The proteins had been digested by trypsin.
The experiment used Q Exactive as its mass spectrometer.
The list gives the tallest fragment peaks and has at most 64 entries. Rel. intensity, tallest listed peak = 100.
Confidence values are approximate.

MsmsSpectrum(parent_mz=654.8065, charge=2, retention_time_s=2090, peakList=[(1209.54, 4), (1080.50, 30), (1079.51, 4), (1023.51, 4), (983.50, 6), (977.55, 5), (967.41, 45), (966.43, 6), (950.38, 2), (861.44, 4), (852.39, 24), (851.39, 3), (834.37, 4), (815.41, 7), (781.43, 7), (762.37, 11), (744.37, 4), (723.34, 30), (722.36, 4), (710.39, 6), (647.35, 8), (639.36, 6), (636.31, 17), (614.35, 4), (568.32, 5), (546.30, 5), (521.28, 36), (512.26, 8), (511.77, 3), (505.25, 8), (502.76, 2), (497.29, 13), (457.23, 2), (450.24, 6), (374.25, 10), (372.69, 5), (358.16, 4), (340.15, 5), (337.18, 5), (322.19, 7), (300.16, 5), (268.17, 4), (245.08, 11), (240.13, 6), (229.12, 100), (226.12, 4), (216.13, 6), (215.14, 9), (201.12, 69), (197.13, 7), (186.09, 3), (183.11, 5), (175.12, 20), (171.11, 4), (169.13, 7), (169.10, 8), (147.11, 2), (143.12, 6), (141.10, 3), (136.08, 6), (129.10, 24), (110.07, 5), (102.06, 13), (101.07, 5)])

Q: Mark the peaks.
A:
101.07,imm(Q)
102.06,imm(E)
175.12,y1
201.12,a2
229.12,b2
245.08,internal DE
322.19,y2
340.15,internal EID-H2O
358.16,internal EID
450.24,y3
457.23,b4
521.28,y4
636.31,y5
723.34,y6
834.37,y7-H2O
852.39,y7
950.38,y8-NH3
967.41,y8
1080.50,y9
1209.54,y10

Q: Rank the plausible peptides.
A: VEIDESN[+0.9840]AQFR
Probability correct: 99%
Lower-ranked matches: n/a